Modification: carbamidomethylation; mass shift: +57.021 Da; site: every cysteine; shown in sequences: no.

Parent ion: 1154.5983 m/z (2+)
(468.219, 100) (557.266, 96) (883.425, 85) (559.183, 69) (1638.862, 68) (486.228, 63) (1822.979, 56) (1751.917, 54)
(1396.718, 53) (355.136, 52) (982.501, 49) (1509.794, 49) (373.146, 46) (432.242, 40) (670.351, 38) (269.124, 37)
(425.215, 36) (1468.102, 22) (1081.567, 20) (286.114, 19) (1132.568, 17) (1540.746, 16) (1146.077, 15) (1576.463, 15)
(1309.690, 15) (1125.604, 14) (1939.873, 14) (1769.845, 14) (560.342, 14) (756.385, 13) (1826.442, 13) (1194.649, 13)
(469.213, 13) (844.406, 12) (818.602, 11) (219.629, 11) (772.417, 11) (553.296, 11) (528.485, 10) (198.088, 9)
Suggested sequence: [Carbamyl]-NQSIAIELSDLVVYCKPTSK
Probability: 0.99
Other candidates: -
Error: +1.7 ppm
Intensity explained: 73%
Bond coverage: 14 of 19
Observed mass: 2307.182 Da
Order not fixed by the main ion series: N1-Q2, Y14-C15, P17-K20
Peak annotations:
286.11,b2
355.14,b3-H2O
373.15,b3
432.24,y4
468.22,b4-H2O
469.21,b4-NH3
486.23,b4
557.27,b5
560.34,y5
670.35,b6
883.43,y7
982.50,y8
1081.57,y9
1146.08,precursor-NH3 2+
1194.65,y10
1309.69,y11
1396.72,y12
1509.79,y13
1638.86,y14
1751.92,y15
1822.98,y16

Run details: Sampled organism(s): Homo sapiens. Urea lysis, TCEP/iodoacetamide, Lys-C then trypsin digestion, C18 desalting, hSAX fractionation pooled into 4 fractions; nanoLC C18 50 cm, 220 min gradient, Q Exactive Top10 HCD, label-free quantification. The sample: strain: NB4; material: cells; medium: RPMI-1640; method: label-free nanoLC-MS/MS, Q Exactive, Top10 HCD. Proteins were proteolysed with trypsin. Fragment ions were generated by HCD.